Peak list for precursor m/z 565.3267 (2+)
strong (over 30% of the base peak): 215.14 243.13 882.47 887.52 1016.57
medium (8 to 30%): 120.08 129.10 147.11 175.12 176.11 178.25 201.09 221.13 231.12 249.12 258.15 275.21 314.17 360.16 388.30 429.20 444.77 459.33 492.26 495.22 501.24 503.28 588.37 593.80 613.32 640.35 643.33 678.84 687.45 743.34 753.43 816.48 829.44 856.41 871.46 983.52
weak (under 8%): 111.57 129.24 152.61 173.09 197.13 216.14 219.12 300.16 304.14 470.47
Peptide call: IEAEVEALKK
Match probability: 0.99
Molecular formula: C50H88N12O17 | Precursor error: -0.2 ppm | Explained intensity: 56% | From protein: Myosin-4 (unc-54, P02566) | Position in protein: 952-961 | Precursor neutral mass: 1128.639 Da | Stretches of unproven order: none
Matched peaks:
- y1, 147.11
- y2, 275.21
- y3, 388.30
- y4, 459.33
- y5, 588.37
- y6, 687.45
- y7, 816.48
- y8, 887.52
- y9, 1016.57
- b2, 243.13
- b3, 314.17
- y1-H2O, 129.10
- a2, 215.14
- int(EA-CO), 173.09
- int(EA), 201.09
- int(AEV), 300.16
- int(EAEV), 429.20
- a2 13C, 216.14
Looks chimeric with: FTELHDIQK (2+), giving b2 249.12, y4 503.28, y5 640.35, y6 753.43, y7 882.47, y8 983.52

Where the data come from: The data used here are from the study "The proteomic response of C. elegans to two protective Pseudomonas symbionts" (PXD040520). The sample derives from Caenorhabditis elegans. Sample conditions: material: whole body; genotype: wild type; treatment: Escherichia coli OP50 (control); time: 12 h post L4 (young adult); medium: peptone-free medium plates. Digestion: trypsin. Spectra from Orbitrap Fusion Lumos, fragmentation method HCD.